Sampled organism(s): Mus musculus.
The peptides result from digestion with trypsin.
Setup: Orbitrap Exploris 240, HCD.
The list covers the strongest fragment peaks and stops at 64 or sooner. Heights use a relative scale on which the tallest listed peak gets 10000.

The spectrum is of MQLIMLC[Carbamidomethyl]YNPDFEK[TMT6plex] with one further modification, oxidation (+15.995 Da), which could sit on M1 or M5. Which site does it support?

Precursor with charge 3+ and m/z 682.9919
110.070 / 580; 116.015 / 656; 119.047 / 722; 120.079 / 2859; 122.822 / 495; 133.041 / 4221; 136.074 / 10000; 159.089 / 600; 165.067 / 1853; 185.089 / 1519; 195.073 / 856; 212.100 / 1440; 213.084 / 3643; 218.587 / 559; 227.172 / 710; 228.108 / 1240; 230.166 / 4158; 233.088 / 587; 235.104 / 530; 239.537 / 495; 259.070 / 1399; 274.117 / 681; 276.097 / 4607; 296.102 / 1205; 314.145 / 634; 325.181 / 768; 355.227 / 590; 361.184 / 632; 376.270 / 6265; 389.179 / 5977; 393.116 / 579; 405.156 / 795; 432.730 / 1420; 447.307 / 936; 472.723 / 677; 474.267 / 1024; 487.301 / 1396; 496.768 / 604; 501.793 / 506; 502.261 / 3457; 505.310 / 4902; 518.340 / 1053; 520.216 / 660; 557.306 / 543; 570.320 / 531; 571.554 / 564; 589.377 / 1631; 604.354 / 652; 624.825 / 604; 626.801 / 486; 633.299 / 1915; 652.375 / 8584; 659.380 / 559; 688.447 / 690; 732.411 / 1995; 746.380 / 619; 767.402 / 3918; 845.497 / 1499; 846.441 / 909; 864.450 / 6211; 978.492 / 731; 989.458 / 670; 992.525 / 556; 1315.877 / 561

Ion(s) b2 at 276.097, b3 at 389.179 and b4 at 502.261: match for M1, no match for M5. M[Oxidation]QLIMLC[Carbamidomethyl]YNPDFEK[TMT6plex], modified at M1.

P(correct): 0.99
Explained peaks: 376.270 y1, 505.310 y2, 652.375 y3, 767.402 y4, 864.450 y5, 432.730 y5(2+), 978.492 y6, 276.097 b2, 389.179 b3, 502.261 b4, 633.299 b5, 746.380 b6, 487.301 y2-H2O, 846.441 y5-H2O, 212.100 b2-CH4SO, 259.070 b2-NH3, 325.181 b3-CH4SO, 361.184 a3, 474.267 a4, 185.089 internal PD-CO, 213.084 internal PD, 227.172 internal LI, 274.117 internal LC[Carbamidomethyl], 355.227 internal QLI, 405.156 internal MLC[Carbamidomethyl], 120.079 Imm-F, 133.041 Imm-C(cam), 136.074 Imm-Y, 230.166 tag ion